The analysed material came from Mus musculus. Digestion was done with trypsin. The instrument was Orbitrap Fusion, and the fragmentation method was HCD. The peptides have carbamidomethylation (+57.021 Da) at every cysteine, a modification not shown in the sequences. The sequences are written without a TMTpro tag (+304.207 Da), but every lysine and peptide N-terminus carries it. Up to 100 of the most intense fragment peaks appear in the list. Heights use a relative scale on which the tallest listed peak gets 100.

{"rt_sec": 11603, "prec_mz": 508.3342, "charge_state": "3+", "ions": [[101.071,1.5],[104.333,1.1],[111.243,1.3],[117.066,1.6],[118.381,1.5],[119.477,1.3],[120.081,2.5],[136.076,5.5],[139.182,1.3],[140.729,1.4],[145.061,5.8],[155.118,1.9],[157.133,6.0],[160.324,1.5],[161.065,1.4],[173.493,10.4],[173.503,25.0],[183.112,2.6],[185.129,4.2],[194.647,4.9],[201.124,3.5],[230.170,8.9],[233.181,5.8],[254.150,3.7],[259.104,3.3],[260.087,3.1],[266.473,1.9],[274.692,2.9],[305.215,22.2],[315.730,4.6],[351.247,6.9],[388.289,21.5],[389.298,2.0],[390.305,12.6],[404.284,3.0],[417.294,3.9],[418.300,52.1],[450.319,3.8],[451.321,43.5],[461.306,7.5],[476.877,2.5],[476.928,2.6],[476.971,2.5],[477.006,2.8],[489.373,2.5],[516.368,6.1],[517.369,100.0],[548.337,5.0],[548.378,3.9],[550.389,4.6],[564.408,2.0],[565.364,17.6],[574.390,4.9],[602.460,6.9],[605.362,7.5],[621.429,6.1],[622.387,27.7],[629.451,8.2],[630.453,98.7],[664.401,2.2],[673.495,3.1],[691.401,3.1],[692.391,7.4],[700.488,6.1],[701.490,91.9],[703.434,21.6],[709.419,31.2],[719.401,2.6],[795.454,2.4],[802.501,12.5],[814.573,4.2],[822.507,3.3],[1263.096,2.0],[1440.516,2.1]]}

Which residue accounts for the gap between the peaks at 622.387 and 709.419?
Between the peaks lies a gap of 87.032, matching serine (S), for which the residue mass is 87.032.

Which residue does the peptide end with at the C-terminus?
It is lysine (K).

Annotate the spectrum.
451.32 -> y1, 565.36 -> y2, 622.39 -> y3, 709.42 -> y4, 822.51 -> y5, 418.30 -> b1, 517.37 -> b2, 630.45 -> b3, 701.49 -> b4, 814.57 -> b5, 548.34 -> y2-NH3, 605.36 -> y3-NH3, 691.40 -> y4-H2O, 692.39 -> y4-NH3, 390.31 -> a1, 489.37 -> a2, 602.46 -> a3, 673.50 -> a4, 117.07 -> int SG-CO, 145.06 -> int SG, 157.13 -> int IA-CO, 183.11 -> int LS-H2O, 185.13 -> int IA, 201.12 -> int LS, 259.10 -> int SGN, 305.22 -> whole tag

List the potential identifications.
IVIALSGNK (0.99)